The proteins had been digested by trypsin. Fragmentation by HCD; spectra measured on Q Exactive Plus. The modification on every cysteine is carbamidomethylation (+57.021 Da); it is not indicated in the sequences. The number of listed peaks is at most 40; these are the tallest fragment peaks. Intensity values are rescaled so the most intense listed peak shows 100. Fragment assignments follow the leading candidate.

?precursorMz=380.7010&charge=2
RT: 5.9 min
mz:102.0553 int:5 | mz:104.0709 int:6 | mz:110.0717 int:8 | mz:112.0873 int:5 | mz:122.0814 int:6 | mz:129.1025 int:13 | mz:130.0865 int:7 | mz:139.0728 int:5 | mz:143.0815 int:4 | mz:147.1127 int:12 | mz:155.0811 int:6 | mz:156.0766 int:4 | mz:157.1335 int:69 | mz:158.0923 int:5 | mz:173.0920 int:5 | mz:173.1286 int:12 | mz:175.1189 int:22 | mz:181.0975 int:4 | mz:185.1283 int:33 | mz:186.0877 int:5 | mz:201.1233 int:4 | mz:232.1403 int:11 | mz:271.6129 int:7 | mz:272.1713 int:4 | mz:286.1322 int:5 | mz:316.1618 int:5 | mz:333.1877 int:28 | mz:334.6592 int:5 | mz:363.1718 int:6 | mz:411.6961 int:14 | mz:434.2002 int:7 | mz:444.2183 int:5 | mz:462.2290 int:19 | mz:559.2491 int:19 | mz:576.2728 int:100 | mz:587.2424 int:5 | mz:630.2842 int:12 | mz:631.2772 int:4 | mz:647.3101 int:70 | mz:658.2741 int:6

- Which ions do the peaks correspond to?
  576.2728 = y5; 647.3101 = y6; 157.1335 = a2; 185.1283 = b2; 333.1877 = y3; 175.1189 = y1; 559.2491 = y5-NH3; 462.2290 = y4; 630.2842 = y6-NH3; 232.1403 = y2; 158.0923 = y1-NH3; 316.1618 = y3-NH3; 112.0873 = immonium R-NH3; 444.2183 = y4-H2O; 102.0553 = immonium E; 186.0877 = int. AN

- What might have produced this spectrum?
  LANETGR
Posterior probability: 99%
Close rivals: none found

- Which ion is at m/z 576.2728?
  Peak at m/z 576.2728, assigned y5: the last 5 residues (NETGR), charge 1+.

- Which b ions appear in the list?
  b2.

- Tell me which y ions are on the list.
  y1, y2, y3, y4, y5 and y6.

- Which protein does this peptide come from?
  Plastid lipid-associated protein/fibrillin conserved domain-containing protein (AXG93_4360s1260, A0A176W316), residues 115 to 121.